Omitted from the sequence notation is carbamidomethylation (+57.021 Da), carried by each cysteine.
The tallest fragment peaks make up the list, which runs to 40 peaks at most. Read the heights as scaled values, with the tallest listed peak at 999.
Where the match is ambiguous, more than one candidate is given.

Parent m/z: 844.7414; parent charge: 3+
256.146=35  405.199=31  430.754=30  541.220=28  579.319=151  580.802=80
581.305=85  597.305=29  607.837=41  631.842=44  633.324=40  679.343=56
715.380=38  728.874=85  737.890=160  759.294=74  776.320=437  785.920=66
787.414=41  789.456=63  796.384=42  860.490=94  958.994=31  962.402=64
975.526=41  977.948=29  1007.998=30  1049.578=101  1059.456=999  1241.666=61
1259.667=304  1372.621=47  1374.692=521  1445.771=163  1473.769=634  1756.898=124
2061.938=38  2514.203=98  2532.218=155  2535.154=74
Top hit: LHTVGAPLADGQVDVPWPCNEEK
ID confidence: confident
Modifications: only the fixed ones; Formula: C111H170N30O36S; Calculated mass: 2531.2115 Da; Precursor error: -3.6 ppm; Intensity explained: 83%; Precursor neutral mass: 2531.202 Da; Cleavage: one end was not made by the enzyme; Residues the ladder does not order: L1-A6, P7-L8, G11-Q12, P18-N20, E21-K23
Assignments:
ion	m/z
y3	405.199
b9²⁺	430.754
PWPC internal	541.220
b6	579.319
b12²⁺	580.802
b12²⁺ isotope	581.305
b14-NH3²⁺	679.343
b15-NH3²⁺	728.874
y6-NH3	759.294
y6	776.320
b16²⁺	785.920
b8	789.456
b9	860.490
y7	962.402
b10	975.526
y8	1059.456
b13-H2O	1241.666
b13	1259.667
y11	1372.621
b14	1374.692
a15	1445.771
b15	1473.769
b17	1756.898
precursor	2532.218

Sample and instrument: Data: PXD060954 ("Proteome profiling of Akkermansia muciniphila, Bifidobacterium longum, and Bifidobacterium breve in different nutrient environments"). The biological material was derived from Akkermansia muciniphila ATCC BAA-835. Conditions of this sample: strain: ATCC BAA-835; treatment: monoculture; medium: BHI base medium; material: cell pellet; time: 24 h. Proteins were subjected to digestion with trypsin. For these measurements the instrument was timsTOF Pro.